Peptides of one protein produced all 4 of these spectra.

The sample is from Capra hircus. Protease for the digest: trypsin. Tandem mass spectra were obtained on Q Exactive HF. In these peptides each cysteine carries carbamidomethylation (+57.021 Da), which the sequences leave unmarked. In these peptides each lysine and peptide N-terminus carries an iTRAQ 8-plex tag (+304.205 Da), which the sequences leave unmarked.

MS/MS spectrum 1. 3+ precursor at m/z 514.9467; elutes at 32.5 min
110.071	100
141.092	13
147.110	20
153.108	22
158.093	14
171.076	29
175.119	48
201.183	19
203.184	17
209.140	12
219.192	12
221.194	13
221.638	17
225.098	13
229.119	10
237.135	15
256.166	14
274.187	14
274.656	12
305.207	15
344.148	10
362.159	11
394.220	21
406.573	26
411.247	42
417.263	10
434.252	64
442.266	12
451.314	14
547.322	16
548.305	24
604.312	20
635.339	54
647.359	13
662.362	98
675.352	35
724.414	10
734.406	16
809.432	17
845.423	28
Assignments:
| m/z | ion |
|---|---|
| 175.119 | y1 +R |
| 274.187 | y2 +V |
| 411.247 | y3 +H |
| 548.305 | y4 +H |
| 274.656 | y4²⁺ |
| 635.339 | y5 +S |
| 734.406 | y6 +V |
| 434.252 | b1 +E |
| 662.362 | b3 +LD |
| 809.432 | b4 +F |
| 158.093 | y1-NH3 |
| 394.220 | y3-NH3 |
| 209.140 | int. HV-CO |
| 225.098 | int. SH |
| 229.119 | int. LD |
| 237.135 | int. HV |
| 344.148 | int. SHH-H2O |
| 362.159 | int. SHH |
| 110.071 | immonium H |
Proposed peptides:
#1 ELDFVSHHVR - 99%

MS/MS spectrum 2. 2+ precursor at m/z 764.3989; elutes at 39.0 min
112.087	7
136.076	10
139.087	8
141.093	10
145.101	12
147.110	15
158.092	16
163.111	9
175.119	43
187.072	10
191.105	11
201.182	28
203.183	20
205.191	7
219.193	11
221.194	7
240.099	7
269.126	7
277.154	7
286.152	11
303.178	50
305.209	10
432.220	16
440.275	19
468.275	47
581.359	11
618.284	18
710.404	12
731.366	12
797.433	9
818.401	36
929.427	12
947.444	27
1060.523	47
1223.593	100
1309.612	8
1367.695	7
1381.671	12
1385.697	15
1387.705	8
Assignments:
| m/z | ion |
|---|---|
| 175.119 | y1 +R |
| 303.178 | y2 +Q |
| 432.220 | y3 +E |
| 618.284 | y5 +GE |
| 731.366 | y6 +L |
| 818.401 | y7 +S |
| 947.444 | y8 +E |
| 1060.523 | y9 +L |
| 468.275 | b1 +Y |
| 581.359 | b2 +L |
| 710.404 | b3 +E |
| 797.433 | b4 +S |
| 158.092 | y1-NH3 |
| 286.152 | y2-NH3 |
| 929.427 | y8-H2O |
| 440.275 | a1 |
| 187.072 | int. GE |
| 112.087 | immonium R-NH3 |
| 136.076 | immonium Y |
Proposed peptides:
#1 YLESLGEEQR - 99%

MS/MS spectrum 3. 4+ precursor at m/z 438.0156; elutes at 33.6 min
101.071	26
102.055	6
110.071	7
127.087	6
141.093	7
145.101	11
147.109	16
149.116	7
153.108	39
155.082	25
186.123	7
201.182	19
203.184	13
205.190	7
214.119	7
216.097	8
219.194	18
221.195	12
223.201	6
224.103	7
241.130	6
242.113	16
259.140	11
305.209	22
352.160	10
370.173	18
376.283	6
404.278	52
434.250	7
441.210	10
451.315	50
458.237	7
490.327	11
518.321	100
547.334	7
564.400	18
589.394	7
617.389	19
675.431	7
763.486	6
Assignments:
| m/z | ion |
|---|---|
| 451.315 | y1 +K |
| 564.400 | y2 +L |
| 763.486 | y4 +AQ |
| 404.278 | b1 +V |
| 518.321 | b2 +N |
| 617.389 | b3 +V |
| 675.431 | y3-NH3 |
| 376.283 | a1 |
| 490.327 | a2 |
| 589.394 | a3 |
| 127.087 | int. PG-CO |
| 155.082 | int. PG |
| 186.123 | int. NV-CO |
| 214.119 | int. NV |
| 216.097 | int. SQ |
| 224.103 | int. PGS-H2O |
| 242.113 | int. PGS |
| 101.071 | immonium Q |
| 305.209 | intact tag |
Proposed peptides:
#1 VNVPGSQAQLK - 99%

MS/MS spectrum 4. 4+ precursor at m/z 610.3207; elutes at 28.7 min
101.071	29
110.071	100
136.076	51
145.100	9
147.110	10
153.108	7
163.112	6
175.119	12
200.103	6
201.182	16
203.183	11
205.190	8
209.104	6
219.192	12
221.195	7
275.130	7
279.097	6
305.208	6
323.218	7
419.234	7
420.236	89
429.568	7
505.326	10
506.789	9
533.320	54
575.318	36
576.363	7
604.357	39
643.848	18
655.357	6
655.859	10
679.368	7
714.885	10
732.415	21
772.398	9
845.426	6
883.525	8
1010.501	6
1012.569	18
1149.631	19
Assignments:
| m/z | ion |
|---|---|
| 175.119 | y1 +R |
| 883.525 | y4 +EFK |
| 1012.569 | y5 +E |
| 506.789 | y5²⁺ |
| 1149.631 | y6 +H |
| 575.318 | y6²⁺ |
| 643.848 | y7²⁺ +H |
| 429.568 | y7³⁺ |
| 679.368 | y8²⁺ +A |
| 714.885 | y9²⁺ +A |
| 772.398 | y10²⁺ +D |
| 420.236 | b1 +D |
| 533.320 | b2 +L |
| 604.357 | b3 +A |
| 732.415 | b4 +Q |
| 1010.501 | b6 +YD |
| 845.426 | y11-NH3²⁺ |
| 505.326 | a2 |
| 576.363 | a3 |
| 200.103 | int. AQ |
| 209.104 | int. AH |
| 279.097 | int. YD |
| 101.071 | immonium Q |
| 110.071 | immonium H |
| 136.076 | immonium Y |
Proposed peptides:
#1 DLAQYDAAHHEEFKR - 99%

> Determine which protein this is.
Nucleobindin-1 (NUCB1, A0A452EIH8).

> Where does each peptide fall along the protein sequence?
ELDFVSHHVR (85-94), DLAQYDAAHHEEFKR (161-175), YLESLGEEQR (187-196), VNVPGSQAQLK (216-226).

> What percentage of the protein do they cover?
46 of 471 residues; coverage 10%.